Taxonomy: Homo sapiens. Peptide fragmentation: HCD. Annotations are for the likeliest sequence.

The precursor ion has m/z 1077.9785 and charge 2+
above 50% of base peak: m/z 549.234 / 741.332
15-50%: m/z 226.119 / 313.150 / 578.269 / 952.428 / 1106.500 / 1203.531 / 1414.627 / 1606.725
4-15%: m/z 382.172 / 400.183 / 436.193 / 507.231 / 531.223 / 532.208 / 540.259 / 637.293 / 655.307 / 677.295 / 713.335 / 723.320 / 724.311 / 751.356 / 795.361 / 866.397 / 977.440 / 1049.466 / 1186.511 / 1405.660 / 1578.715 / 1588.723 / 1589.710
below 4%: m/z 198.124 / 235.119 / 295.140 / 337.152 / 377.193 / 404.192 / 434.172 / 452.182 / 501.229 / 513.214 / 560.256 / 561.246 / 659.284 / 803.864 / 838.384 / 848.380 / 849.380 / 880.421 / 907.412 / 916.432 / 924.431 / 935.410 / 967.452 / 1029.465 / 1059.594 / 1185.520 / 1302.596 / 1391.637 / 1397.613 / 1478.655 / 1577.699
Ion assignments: y4 452.182 | y5 549.234 | y6 677.295 | y14 1414.627 | y15 1577.699 | y19²⁺ 977.440 | b4 436.193 | b5 507.231 | b6 578.269 | b7 741.332 | b8 838.384 | b9 952.428 | b11 1106.500 | b14 1391.637 | b15 1478.655 | b16 1606.725 | b16²⁺ 803.864 | b18²⁺ 916.432 | y4-H2O 434.172 | y5-H2O 531.223 | y5-NH3 532.208 | y6-H2O 659.284 | y14-NH3 1397.613 | b6-H2O 560.256 | b6-NH3 561.246 | b7-H2O 723.320 | b7-NH3 724.311 | b9-NH3 935.410 | b16-H2O 1588.723 | b16-NH3 1589.710 | b16-NH3²⁺ 795.361 | b18-H2O²⁺ 907.412 | a7 713.335 | a9 924.431 | internal QP-CO 198.124 | internal QP 226.119 | internal PH 235.119 | internal SQP-H2O 295.140 | internal SQP 313.150 | internal PHAA 377.193 | internal PQSS 400.183 | internal PSTSQ 501.229 | internal PHAAY 540.259 | y15+i 1578.715
Assignment: SNPHAAYPNPGPSTSQPQSSM (high)
Elemental formula: C90H135N27O33S | Monoisotopic mass: 2153.9436 Da | Error: -0.5 ppm | Species: Homo sapiens | Precursor neutral mass: 2153.942 Da